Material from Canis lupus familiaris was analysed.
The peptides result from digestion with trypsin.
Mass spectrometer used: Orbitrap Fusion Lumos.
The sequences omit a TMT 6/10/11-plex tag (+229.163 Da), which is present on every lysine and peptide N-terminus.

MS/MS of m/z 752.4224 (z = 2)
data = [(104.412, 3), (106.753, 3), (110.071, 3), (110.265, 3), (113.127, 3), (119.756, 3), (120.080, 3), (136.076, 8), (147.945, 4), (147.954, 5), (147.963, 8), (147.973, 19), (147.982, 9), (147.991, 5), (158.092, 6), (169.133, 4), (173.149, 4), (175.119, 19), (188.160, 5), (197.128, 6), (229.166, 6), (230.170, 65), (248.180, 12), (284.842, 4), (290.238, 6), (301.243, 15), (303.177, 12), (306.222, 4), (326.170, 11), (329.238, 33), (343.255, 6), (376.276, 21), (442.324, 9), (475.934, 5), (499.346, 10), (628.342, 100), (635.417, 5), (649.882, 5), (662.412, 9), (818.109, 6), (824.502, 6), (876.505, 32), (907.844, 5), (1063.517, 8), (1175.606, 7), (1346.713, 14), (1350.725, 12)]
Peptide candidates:
* VLGYVDPVEAGR (prob. 99%)
Monoisotopic mass: 1502.8296 Da | Intensity explained: 63% | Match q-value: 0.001 | Neutral mass: 1502.830 Da | Residues whose order the peaks leave open: V5-D6, P7-E9, A10-G11
Peak annotations: 175.12 y1, 303.18 y3, 628.34 y6, 1175.61 y11, 329.24 b1, 442.32 b2, 499.35 b3, 662.41 b4, 876.51 b6, 158.09 y1-NH3, 301.24 a1, 169.13 PV-CO internal, 197.13 PV internal, 326.17 PVE internal, 136.08 imm Y, 230.17 tag ion